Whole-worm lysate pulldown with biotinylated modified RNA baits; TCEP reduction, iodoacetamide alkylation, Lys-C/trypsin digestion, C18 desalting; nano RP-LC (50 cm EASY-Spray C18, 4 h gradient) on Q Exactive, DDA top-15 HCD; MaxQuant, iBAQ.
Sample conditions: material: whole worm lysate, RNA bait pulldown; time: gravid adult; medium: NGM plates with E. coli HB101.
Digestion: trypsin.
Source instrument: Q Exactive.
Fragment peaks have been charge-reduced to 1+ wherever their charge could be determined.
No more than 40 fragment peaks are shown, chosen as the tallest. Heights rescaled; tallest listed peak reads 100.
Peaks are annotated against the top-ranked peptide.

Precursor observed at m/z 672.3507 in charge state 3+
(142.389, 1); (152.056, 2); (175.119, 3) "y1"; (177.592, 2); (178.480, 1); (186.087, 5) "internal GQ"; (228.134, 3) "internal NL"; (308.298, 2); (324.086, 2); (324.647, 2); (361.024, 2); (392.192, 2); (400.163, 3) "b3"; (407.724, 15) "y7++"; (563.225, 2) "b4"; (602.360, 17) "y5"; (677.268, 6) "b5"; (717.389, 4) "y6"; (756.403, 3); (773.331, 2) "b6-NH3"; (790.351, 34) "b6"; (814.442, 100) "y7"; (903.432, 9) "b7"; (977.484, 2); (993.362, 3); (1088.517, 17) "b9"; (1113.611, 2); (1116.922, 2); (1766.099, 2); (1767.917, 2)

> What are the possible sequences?
1. DFHYNLLGQLPDNVTIR: 99%